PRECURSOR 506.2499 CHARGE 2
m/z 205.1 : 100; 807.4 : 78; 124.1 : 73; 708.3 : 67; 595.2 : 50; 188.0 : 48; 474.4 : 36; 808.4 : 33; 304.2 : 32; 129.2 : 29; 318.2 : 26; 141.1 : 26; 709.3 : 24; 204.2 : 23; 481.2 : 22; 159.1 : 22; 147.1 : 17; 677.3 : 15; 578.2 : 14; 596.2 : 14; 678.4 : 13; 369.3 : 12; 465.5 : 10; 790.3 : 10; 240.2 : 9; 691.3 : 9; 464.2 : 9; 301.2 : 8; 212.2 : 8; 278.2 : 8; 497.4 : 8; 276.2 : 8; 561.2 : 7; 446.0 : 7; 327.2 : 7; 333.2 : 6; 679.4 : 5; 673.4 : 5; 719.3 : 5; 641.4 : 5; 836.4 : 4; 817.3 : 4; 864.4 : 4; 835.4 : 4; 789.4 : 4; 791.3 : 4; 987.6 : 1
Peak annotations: 129.2 (y1-H2O), 147.1 (y1), 204.2 (y2), 205.1 (b2), 276.2 (a3), 301.2 (y3-NH3), 304.2 (b3), 318.2 (y3), 464.2 (y4-NH3), 481.2 (y4), 497.4 (p-H2O++), 578.2 (y5-NH3), 595.2 (y5), 596.2 (y5 13C), 677.3 (b6-NH3), 691.3 (y6-NH3), 708.3 (y6), 709.3 (y6 13C), 789.4 (y7-H2O), 790.3 (b7-H2O), 807.4 (y7)
Sequence: GM(ox)VLNYNGK
Reliability: 99%
Elemental formula: C43H70N12O14S; Calculated monoisotopic mass: 1010.4855 Da; Mass error: -0.3 ppm; Intensity explained: 61%; Backbone bonds with an ion: 7 of 8; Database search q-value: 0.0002; Residues whose order the peaks leave open: G1-M2

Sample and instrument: Enzyme used for proteolysis: trypsin. Measured on Orbitrap Fusion (HCD). Fragments were measured at unit resolution, so match them within 0.5 m/z.